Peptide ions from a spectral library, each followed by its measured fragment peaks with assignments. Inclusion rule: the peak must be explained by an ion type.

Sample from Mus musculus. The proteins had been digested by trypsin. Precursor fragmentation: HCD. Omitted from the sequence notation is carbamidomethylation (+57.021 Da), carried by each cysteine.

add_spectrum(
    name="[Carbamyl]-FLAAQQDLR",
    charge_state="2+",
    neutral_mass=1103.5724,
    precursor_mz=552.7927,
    mass_to_charge=[101.071, 120.081, 157.134, 158.093, 163.087, 175.119, 185.128, 191.082, 288.203, 304.166, 375.203, 403.230, 531.290, 642.323, 659.348, 730.385, 784.397, 801.422, 914.507],
    RelativeIntensity=[3, 50, 4, 3, 66, 16, 3, 84, 45, 40, 16, 3, 20, 3, 29, 72, 5, 100, 29],
    assignment=["immonium Q", "immonium F", "int. LA-CO", "y1-NH3", "a1", "y1", "int. LA", "b1", "y2", "b2", "b3", "y3", "y4", "y5-NH3", "y5", "y6", "y7-NH3", "y7", "y8"]
)
ID confidence: strong, 85%

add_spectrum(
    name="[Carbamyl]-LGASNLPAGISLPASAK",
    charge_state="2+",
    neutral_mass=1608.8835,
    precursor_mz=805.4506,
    mass_to_charge=[129.066, 129.103, 130.086, 147.113, 157.098, 169.097, 171.113, 202.083, 214.119, 216.099, 226.119, 228.135, 242.150, 257.161, 285.156, 305.182, 315.166, 327.167, 330.141, 339.203, 354.177, 372.189, 426.235, 455.262, 468.220, 473.273, 486.232, 506.295, 539.318, 582.289, 586.358, 599.315, 673.388, 786.472, 843.496, 914.532, 993.575, 1011.584, 1124.665, 1238.708, 1325.745],
    RelativeIntensity=[3, 12, 3, 4, 10, 4, 4, 8, 41, 3, 7, 4, 3, 8, 44, 6, 5, 4, 6, 7, 11, 5, 5, 6, 12, 69, 3, 5, 5, 13, 9, 21, 20, 2, 12, 5, 4, 100, 6, 4, 3],
    assignment=["int. GA", "a1", "y1-NH3", "y1", "b1", "int. PA", "int. GI", "int. SN", "b2", "int. GAS", "int. PAG", "int. NL", "int. AGI", "a3", "b3", "y3", "int. SNL", "int. PASA", "int. GASN", "int. LPAG", "b4-H2O", "b4", "int. PAGIS", "y5-H2O", "b5-H2O", "y5", "b5", "y11^2", "int. PAGISL", "b6-NH3", "y6", "b6", "y7", "y8", "y9", "y10", "y11-H2O", "y11", "y12", "y13", "y14"]
)
ID confidence: strong, 85%

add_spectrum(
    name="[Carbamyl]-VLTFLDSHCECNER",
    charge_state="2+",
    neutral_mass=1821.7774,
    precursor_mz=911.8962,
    mass_to_charge=[110.072, 115.087, 120.081, 143.082, 175.120, 187.144, 215.139, 221.129, 249.124, 256.166, 339.203, 357.214, 486.272, 502.688, 546.205, 578.237, 603.720, 660.261, 707.279, 733.796, 775.314, 784.321, 840.860, 867.309, 1004.368, 1091.401, 1188.412, 1206.431, 1319.514, 1466.583, 1567.629],
    RelativeIntensity=[9, 17, 28, 44, 35, 6, 5, 6, 8, 50, 59, 39, 37, 7, 7, 13, 7, 7, 19, 21, 8, 23, 16, 58, 41, 78, 6, 100, 60, 51, 30],
    assignment=["immonium H", "a1", "immonium F", "b1", "y1", "int. LT-CO", "int. LT", "int. TF-CO", "int. TF", "b2", "b3-H2O", "b3", "b4-H2O", "y7^2", "y8^2", "y4", "y9^2", "y10^2", "y5", "y11^2", "y12-H2O^2", "y12^2", "y13^2", "y6", "y7", "y8", "y9-H2O", "y9", "y10", "y11", "y12"]
)
ID confidence: strong, 90%